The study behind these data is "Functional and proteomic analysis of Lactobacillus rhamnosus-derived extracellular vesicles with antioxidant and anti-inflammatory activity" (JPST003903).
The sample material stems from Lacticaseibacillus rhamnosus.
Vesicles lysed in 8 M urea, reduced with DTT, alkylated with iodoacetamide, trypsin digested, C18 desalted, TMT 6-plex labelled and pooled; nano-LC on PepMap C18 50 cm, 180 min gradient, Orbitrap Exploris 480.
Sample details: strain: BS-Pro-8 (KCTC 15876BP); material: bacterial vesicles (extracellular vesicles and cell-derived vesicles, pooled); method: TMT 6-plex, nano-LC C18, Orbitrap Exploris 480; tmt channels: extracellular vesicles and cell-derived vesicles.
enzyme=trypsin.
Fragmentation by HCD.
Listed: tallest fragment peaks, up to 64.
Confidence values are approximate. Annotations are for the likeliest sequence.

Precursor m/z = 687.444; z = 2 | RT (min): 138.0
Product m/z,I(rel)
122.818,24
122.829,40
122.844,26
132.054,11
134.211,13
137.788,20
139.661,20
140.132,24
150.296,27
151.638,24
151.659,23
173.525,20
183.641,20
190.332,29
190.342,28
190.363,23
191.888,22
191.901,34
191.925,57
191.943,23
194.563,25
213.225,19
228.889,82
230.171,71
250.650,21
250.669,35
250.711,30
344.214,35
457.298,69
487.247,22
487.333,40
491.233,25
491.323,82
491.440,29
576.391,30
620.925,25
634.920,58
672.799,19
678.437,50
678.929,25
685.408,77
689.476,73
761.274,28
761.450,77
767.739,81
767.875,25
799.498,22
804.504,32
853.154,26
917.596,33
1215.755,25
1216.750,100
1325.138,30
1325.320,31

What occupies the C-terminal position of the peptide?
S (serine).

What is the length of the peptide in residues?
8 residues.

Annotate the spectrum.
576.391 → y3 +LK(tmt)S
689.476 → y4 +I
804.504 → y5 +D
917.596 → y6 +I
344.214 → b1 +(tmt)-N
457.298 → b2 +L
685.408 → b4 +ID
634.920 → b7 2+ +ILK(tmt)
678.437 → prec-H2O 2+
678.929 → prec-NH3 2+
230.171 → whole tag

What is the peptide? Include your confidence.
- (tmt)-NLIDILK(tmt)S, confident

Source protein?
Peptide ABC transporter permease (BWR10_14250, A0AAP7KLA6), residues 390 to 397 (shared; other genes: 1).